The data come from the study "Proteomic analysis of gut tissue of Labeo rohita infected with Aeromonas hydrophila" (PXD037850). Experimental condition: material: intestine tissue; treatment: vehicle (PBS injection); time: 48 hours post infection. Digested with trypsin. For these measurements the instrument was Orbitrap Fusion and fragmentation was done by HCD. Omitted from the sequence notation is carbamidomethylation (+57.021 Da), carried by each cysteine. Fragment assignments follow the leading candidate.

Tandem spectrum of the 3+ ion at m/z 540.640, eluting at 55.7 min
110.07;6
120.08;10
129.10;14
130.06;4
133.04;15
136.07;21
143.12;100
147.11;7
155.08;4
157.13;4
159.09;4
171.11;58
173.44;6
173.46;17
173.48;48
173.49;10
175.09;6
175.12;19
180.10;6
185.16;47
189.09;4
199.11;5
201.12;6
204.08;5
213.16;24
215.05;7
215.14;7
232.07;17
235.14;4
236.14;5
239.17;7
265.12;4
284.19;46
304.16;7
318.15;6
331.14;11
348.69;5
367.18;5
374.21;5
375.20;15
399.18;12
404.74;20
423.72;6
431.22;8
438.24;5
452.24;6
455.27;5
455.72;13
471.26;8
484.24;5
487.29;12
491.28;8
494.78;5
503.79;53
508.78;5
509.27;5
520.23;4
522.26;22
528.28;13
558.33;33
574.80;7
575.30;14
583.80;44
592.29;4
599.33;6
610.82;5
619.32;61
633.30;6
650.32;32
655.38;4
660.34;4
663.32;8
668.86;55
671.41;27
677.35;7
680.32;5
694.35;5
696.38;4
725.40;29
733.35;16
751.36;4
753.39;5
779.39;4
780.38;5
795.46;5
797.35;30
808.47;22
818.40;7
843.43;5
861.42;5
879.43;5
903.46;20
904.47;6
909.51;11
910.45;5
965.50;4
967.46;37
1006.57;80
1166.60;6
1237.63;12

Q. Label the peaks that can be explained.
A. 175.12 = y1 +R; 487.29 = y4 +AQI; 558.33 = y5 +A; 671.41 = y6 +L; 808.47 = y7 +H; 404.74 = y7^2; 909.51 = y8 +T; 455.27 = y8^2; 1006.57 = y9 +P; 503.79 = y9^2; 1166.60 = y10 +C; 583.80 = y10^2; 1237.63 = y11 +A; 619.32 = y11^2; 668.86 = y12^2 +V; 725.40 = y13^2 +I; 171.11 = b2 +AV; 284.19 = b3 +I; 494.78 = y9-H2O^2; 574.80 = y10-H2O^2; 575.30 = y10-NH3^2; 660.34 = y12-NH3^2; 143.12 = a2; 185.16 = int. VI-CO; 199.11 = int. PT; 204.08 = int. AC-CO; 213.16 = int. VI; 232.07 = int. AC; 331.14 = int. VAC; 110.07 = imm H; 133.04 = imm C(cam)

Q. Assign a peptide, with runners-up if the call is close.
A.
#1 AVIVACPTHLAAQIR	almost certain, 99%
Probably mixed in: IGLM[Oxidation]QFAER (2+), giving 304.16 = y2; 375.20 = y3; 522.26 = y4; 650.32 = y5; 797.35 = y6; 967.46 = y8